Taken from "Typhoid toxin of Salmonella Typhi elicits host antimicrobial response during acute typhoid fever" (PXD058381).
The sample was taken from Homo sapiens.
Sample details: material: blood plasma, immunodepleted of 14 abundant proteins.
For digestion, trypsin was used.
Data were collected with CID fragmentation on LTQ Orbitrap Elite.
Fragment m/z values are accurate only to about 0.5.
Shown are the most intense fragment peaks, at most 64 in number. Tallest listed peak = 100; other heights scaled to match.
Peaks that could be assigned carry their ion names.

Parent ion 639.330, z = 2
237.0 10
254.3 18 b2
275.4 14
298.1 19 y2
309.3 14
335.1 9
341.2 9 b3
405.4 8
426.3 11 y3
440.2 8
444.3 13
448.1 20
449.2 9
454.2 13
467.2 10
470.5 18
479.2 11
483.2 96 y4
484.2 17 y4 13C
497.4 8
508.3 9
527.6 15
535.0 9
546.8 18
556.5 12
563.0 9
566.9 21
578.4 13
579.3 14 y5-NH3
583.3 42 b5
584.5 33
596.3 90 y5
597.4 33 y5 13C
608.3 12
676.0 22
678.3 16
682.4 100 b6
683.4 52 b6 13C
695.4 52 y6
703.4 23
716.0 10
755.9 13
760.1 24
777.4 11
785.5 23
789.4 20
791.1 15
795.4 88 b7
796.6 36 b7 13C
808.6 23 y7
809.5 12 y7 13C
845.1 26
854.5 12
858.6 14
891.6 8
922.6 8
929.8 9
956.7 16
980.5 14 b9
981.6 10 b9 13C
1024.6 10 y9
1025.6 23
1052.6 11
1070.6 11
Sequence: RPSEIVIGQC(triox)K - 90%
PTMs: trioxidation on C10 | Explained intensity: 54% | From protein: Histidine-rich glycoprotein (HRG, P04196) | Organism: Homo sapiens | Measured neutral mass: 1276.645 Da | Order taken from the database: R1-P2, C10-K11